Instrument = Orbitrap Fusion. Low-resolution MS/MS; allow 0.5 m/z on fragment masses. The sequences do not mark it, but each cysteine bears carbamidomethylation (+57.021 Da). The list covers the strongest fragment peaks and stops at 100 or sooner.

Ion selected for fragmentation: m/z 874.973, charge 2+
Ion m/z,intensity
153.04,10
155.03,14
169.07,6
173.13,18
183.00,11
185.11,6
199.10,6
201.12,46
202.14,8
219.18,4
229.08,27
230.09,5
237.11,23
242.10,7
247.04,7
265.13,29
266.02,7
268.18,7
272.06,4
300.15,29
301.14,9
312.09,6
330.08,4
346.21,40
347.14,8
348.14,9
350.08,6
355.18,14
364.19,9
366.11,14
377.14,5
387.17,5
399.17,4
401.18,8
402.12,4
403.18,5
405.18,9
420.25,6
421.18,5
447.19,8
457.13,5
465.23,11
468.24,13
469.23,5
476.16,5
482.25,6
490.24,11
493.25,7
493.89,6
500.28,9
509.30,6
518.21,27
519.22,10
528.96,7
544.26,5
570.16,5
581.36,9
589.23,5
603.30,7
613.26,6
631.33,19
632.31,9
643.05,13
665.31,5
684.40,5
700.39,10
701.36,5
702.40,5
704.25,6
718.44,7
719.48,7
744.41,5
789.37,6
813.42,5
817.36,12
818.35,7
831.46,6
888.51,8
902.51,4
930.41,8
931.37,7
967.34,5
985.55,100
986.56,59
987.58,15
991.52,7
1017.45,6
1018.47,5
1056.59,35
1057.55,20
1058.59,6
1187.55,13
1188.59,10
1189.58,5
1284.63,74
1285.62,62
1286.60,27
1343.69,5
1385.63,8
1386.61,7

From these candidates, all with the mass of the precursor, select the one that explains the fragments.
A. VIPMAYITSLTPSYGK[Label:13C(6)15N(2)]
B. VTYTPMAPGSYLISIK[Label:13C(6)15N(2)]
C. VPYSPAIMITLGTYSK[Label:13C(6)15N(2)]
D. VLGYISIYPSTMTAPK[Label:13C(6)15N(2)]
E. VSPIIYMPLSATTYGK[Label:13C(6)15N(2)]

It is B, VTYTPMAPGSYLISIK[Label:13C(6)15N(2)]. Matched fragment ions of the b and y series: 1 for A, 19 for B, 6 for C, 2 for D and 2 for E.

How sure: near certain
Ion assignments:
ion	m/z
y9	985.55
y12	1284.63
y12 iso1	1285.62
y9 iso1	986.56
b2	201.12
b3-H2O	346.21
y10	1056.59
y10 iso1	1057.55
a2	173.13
y1	155.03
y3	355.18
y11	1187.55
y4	468.24
y12²⁺	643.05
b2-H2O	183.00
b4	465.23
y11 iso1	1188.59
y5	581.36
b3	364.19
y13	1385.63
y8	888.51
b4-H2O	447.19
y2	268.18
y9²⁺	493.25
y13 iso1	1386.61
y7	831.46
b5-H2O	544.26
y6	744.41
y7-H2O	813.42
y4 iso1	469.23
a6	665.31